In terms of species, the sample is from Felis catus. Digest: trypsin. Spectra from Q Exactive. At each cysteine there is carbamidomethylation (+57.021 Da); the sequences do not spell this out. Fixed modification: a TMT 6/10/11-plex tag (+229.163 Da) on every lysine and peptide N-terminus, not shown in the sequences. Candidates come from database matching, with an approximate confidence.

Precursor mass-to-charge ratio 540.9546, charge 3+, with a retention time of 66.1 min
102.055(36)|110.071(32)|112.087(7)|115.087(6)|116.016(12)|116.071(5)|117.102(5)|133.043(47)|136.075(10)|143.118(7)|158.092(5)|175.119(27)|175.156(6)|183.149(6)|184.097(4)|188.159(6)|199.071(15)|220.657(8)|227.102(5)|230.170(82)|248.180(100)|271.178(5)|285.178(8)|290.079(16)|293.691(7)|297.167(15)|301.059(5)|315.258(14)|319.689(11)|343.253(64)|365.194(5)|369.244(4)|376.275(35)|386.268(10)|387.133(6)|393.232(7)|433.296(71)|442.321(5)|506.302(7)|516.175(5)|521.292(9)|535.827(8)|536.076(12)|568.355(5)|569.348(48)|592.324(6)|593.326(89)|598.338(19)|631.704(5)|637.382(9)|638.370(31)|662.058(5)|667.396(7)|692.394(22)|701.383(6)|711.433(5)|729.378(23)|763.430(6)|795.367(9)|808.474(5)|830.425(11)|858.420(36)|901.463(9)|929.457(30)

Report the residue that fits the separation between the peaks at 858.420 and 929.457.
The gap equals 71.037 and corresponds to alanine (A), which has a residue mass of 71.037.

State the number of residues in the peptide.
A total of 10 residues.

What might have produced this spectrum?
LPECEAVCGK [99%]

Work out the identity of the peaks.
{"593.326": "y3", "230.170": "tag ion", "433.296": "y2", "343.253": "b1", "569.348": "b3", "133.043": "imm(C(cam))", "102.055": "imm(E)", "858.420": "b5", "376.275": "y1", "929.457": "b6", "729.378": "b4", "692.394": "y4", "297.167": "y3^2+", "315.258": "a1", "830.425": "a5", "901.463": "a6", "763.430": "y5", "387.133": "PEC internal", "701.383": "a4", "516.175": "PECE internal"}

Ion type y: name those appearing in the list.
y1, y2, y3, y4 and y5.

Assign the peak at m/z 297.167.
The peak at m/z 297.167 belongs to y3^2+, i.e. the last 3 residues (CGK), charge 2+.

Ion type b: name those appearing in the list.
b1, b3, b4, b5 and b6.

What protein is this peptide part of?
Haptoglobin (E3UTY9), residues 83 to 92 (other genes whose proteins hold it: 2).